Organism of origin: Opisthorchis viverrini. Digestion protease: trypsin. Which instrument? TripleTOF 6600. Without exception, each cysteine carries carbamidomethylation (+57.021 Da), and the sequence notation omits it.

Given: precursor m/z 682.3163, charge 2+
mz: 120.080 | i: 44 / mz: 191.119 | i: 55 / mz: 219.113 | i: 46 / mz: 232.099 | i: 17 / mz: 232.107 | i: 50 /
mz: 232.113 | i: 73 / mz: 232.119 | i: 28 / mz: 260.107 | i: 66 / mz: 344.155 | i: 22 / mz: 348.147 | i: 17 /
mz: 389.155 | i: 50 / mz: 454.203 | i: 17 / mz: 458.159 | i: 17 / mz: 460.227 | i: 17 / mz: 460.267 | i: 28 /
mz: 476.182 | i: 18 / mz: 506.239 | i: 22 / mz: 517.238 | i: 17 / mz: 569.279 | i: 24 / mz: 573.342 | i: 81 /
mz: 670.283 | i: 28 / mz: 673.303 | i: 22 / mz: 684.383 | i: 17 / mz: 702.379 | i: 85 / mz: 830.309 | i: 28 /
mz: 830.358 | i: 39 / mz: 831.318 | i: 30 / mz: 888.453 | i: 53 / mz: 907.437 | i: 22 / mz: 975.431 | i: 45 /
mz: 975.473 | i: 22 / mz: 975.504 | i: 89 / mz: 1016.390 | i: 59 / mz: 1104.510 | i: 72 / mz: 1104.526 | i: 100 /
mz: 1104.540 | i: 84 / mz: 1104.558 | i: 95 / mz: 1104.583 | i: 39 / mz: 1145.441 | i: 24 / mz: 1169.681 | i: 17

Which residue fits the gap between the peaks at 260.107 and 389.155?
The residue matching the gap of 129.048 is glutamate (E), residue mass 129.043.

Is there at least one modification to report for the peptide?
Modifications to report: none.

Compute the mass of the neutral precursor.
1362.618 Da, found by subtracting 1.00728 from the m/z and multiplying the difference by 2.

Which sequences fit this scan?
CVESWELAVDR 99%

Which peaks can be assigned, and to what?
573.342 -> y5, 702.379 -> y6 +E, 888.453 -> y7 +W, 975.504 -> y8 +S, 1104.526 -> y9 +E, 260.107 -> b2 +CV, 389.155 -> b3 +E, 476.182 -> b4 +S, 975.431 -> b8, 232.113 -> a2, 673.303 -> precursor-H2O++

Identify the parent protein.
Desmoplakin SH3 domain-containing protein (T265_11024, A0A074ZZ02), residues 141 to 151.

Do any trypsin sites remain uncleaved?
The peptide contains none.